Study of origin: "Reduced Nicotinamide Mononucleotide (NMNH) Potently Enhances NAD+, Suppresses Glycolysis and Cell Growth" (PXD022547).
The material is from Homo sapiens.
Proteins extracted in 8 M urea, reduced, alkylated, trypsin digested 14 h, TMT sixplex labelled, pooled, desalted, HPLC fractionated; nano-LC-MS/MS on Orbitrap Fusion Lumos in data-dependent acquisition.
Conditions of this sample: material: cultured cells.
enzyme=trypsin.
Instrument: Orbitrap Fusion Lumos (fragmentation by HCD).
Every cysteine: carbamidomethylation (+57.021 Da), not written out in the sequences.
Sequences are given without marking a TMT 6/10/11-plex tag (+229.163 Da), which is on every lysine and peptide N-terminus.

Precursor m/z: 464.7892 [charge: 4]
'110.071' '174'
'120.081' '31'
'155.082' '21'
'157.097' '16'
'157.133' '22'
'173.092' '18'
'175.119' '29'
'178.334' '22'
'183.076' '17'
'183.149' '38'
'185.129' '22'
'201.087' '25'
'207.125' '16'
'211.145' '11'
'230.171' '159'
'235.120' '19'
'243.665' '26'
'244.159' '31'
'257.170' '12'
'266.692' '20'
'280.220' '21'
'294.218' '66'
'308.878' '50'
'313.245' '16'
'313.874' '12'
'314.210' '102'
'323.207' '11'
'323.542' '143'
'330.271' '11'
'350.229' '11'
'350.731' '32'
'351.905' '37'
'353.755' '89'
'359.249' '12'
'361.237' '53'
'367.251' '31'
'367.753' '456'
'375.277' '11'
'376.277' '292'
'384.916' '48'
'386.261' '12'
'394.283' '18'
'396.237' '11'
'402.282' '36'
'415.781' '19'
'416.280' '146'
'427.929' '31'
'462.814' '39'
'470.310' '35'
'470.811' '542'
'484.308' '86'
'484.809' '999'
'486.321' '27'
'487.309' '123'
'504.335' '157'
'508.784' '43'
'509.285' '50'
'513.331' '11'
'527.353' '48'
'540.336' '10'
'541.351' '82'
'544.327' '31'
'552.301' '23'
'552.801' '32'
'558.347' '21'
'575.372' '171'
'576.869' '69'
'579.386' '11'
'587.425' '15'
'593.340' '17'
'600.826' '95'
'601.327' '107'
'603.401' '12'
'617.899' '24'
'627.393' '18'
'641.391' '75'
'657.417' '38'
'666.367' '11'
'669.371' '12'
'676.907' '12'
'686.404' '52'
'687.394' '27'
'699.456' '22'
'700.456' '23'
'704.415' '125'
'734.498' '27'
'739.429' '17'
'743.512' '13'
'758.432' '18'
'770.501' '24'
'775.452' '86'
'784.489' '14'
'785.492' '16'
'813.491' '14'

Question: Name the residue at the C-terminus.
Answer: K = lysine.

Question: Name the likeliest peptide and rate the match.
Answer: KFPHLAEAQK (99%)

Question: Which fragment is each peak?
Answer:
376.277: y1
504.335: y2
575.372: y3
704.415: y4
775.452: y5
587.425: b1
294.218: b1²⁺
734.498: b2
367.753: b2²⁺
416.280: b3²⁺
484.809: b4²⁺
323.542: b4³⁺
541.351: b5²⁺
361.237: b5³⁺
576.869: b6²⁺
384.916: b6³⁺
641.391: b7²⁺
427.929: b7³⁺
676.907: b8²⁺
359.249: y1-NH3
487.309: y2-NH3
244.159: y2-NH3²⁺
558.347: y3-NH3
686.404: y4-H2O
687.394: y4-NH3
758.432: y5-NH3
157.133: internal LA-CO
173.092: internal AE-CO
183.076: internal AE-H2O
185.129: internal LA
201.087: internal AE
207.125: internal PH-CO
235.120: internal PH
110.071: immonium H
120.081: immonium F
230.171: whole tag

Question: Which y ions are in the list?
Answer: y1, y2, y3, y4 and y5.

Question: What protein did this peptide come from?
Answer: Large ribosomal subunit protein uL29m (MRPL47, Q9HD33), residues 237 to 246.

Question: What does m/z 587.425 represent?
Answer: m/z 587.425 corresponds to b1, i.e. the first residue (K), charge 1+.